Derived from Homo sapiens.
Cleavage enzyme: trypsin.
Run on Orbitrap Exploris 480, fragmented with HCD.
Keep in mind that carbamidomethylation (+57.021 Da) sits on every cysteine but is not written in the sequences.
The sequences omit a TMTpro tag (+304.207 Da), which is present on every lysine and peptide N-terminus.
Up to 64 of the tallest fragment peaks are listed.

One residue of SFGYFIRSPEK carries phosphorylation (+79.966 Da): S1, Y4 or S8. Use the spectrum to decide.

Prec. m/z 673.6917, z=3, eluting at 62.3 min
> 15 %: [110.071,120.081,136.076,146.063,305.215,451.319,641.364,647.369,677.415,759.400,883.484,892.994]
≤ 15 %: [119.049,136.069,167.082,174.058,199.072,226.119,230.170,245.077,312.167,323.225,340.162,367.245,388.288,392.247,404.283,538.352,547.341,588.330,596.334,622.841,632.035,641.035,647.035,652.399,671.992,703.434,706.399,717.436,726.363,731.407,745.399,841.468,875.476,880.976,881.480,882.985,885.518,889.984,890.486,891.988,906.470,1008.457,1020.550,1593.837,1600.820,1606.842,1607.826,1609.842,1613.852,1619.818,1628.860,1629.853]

The assignment to S8 agrees with b7++ at 588.330, b4 at 759.400 and b5 at 906.470, while the assignment to Y4 does not. The evidence from b3 at 596.334, b4 at 759.400 and b5 at 906.470 fits S8 and not S1. The answer is S8, corresponding to SFGYFIRS(ph)PEK.

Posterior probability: 99%
Ion assignments:
  120.081 Imm-F
  136.076 Imm-Y
  305.215 whole tag
  392.247 b1
  451.319 y1
  588.330 b7++
  596.334 b3
  622.841 b8-H3PO4++
  641.035 parent-H3PO4+++
  641.364 parent-H3PO4+++ M+1
  677.415 y3
  731.407 a4
  759.400 b4
  906.470 b5